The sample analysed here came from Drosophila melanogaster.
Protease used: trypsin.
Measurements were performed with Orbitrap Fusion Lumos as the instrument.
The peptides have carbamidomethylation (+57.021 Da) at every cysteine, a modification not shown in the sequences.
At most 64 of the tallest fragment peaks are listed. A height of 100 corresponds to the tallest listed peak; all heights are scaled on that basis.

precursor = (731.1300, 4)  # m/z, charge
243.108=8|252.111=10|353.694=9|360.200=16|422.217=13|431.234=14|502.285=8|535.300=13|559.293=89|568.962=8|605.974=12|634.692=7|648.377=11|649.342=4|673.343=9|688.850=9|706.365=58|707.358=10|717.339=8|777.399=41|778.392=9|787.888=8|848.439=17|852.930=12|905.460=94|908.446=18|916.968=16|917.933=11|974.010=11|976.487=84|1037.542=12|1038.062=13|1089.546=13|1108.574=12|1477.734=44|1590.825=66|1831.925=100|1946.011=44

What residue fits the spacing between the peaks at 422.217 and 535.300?
Gap: 113.083 | Match: leucine or isoleucine (L/I) | Residue mass: 113.084

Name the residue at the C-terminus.
Residue: arginine (R).

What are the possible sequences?
NHGIILGDANKENTLNQLAGAAFGAAGQR
Confidence: 0.99

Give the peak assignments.
243.11 NQ internal | 252.11 b2+ | 360.20 y3+ | 422.22 b4+ | 431.23 y4+ | 535.30 b5+ | 559.29 y6+ | 568.96 b16+++ | 648.38 b6+ | 649.34 b18+++ | 688.85 b13++ | 706.37 y7+ | 777.40 y8+ | 848.44 y9+ | 852.93 b16++ | 905.46 y10+ | 908.45 b17-NH3++ | 916.97 b17++ | 976.49 y11+ | 1037.54 b20++ | 1108.57 b22++ | 1477.73 b14+ | 1590.83 b15+ | 1946.01 b18+